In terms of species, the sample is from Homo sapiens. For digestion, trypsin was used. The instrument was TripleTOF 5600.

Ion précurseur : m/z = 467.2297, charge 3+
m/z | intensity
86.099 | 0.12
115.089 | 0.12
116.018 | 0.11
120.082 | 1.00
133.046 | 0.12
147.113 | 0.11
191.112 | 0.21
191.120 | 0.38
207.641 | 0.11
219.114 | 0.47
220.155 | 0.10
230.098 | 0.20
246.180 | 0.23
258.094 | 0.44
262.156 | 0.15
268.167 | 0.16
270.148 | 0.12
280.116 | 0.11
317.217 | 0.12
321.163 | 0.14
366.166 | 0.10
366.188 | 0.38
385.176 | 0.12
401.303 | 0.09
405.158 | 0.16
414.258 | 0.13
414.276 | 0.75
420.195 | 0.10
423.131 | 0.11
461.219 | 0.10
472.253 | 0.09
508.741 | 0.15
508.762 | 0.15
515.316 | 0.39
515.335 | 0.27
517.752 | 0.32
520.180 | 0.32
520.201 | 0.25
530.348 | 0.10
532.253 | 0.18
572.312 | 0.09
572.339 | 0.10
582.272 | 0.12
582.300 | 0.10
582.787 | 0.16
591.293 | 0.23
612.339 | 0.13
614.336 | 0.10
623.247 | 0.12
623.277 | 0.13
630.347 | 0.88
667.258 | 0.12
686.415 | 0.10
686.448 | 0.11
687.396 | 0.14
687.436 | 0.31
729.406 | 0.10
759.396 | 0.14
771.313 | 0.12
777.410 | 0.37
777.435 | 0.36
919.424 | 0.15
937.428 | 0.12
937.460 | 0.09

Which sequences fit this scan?
AFFPC[Carbamidomethyl]FDTPAVK
Match confidence: 99%

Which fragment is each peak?
120.082 imm F; 147.113 y_1; 191.120 a_2; 207.641 y_4++; 219.114 b_2; 230.098 internal-PC[Carbamidomethyl]-CO; 246.180 y_2; 258.094 internal-PC[Carbamidomethyl]; 268.167 internal-PAV; 270.148 internal-TPA; 317.217 y_3; 366.188 b_3; 385.176 internal-DTPA; 405.158 internal-FPC[Carbamidomethyl]; 414.276 y_4; 461.219 prec-H2O+++; 508.741 y_9-H2O++; 515.316 y_5; 517.752 y_9++; 582.272 y_10-H2O++; 591.293 y_10++; 612.339 y_6-H2O; 623.277 b_5; 630.347 y_6; 759.396 y_7-H2O; 777.410 y_7; 919.424 y_8-H2O; 937.460 y_8

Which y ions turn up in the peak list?
y1, y2, y3, y4, y5, y6, y7, y8, y9 and y10.

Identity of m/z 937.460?
The peak at m/z 937.460 is assigned to y_8, which represents the last 8 residues (CFDTPAVK), charge 1+.